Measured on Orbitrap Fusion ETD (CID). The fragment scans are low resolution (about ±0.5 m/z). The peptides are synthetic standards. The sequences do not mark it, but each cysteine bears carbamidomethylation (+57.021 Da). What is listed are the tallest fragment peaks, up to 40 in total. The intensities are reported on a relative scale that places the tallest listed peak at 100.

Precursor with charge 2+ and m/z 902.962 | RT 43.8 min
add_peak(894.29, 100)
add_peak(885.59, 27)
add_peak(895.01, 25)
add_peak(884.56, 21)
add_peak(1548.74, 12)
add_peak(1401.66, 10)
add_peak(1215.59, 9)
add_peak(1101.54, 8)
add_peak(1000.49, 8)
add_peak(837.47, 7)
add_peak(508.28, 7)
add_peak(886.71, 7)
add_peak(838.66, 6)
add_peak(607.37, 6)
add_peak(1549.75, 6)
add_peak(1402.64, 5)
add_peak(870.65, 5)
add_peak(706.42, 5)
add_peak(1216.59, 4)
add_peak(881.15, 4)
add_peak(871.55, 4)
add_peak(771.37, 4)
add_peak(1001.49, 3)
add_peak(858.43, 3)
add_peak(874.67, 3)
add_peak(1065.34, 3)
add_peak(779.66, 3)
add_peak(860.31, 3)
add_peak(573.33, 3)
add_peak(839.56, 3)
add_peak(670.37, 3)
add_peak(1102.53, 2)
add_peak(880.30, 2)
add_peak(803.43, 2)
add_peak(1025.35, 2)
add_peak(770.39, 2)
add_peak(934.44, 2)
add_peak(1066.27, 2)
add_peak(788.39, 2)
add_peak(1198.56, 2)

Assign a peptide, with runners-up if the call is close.
QKFWNTYMVVYVAR
Reliability: 99%
Lower-ranked matches: none close

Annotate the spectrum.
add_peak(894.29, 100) [parent-H2O²⁺]
add_peak(885.59, 27) [unassigned]
add_peak(895.01, 25) [unassigned]
add_peak(884.56, 21) [unassigned]
add_peak(1548.74, 12) [y12]
add_peak(1401.66, 10) [y11]
add_peak(1215.59, 9) [y10]
add_peak(1101.54, 8) [y9]
add_peak(1000.49, 8) [y8]
add_peak(837.47, 7) [y7]
add_peak(508.28, 7) [y4]
add_peak(886.71, 7) [unassigned]
add_peak(838.66, 6) [unassigned]
add_peak(607.37, 6) [y5]
add_peak(1549.75, 6) [y12 iso1]
add_peak(1402.64, 5) [y11 iso1]
add_peak(870.65, 5) [unassigned]
add_peak(706.42, 5) [y6]
add_peak(1216.59, 4) [y10 iso1]
add_peak(881.15, 4) [unassigned]
add_peak(871.55, 4) [unassigned]
add_peak(771.37, 4) [unassigned]
add_peak(1001.49, 3) [y8 iso1]
add_peak(858.43, 3) [unassigned]
add_peak(874.67, 3) [unassigned]
add_peak(1065.34, 3) [unassigned]
add_peak(779.66, 3) [unassigned]
add_peak(860.31, 3) [unassigned]
add_peak(573.33, 3) [b4-NH3]
add_peak(839.56, 3) [unassigned]
add_peak(670.37, 3) [unassigned]
add_peak(1102.53, 2) [y9 iso1]
add_peak(880.30, 2) [unassigned]
add_peak(803.43, 2) [unassigned]
add_peak(1025.35, 2) [unassigned]
add_peak(770.39, 2) [unassigned]
add_peak(934.44, 2) [unassigned]
add_peak(1066.27, 2) [unassigned]
add_peak(788.39, 2) [b6-NH3]
add_peak(1198.56, 2) [unassigned]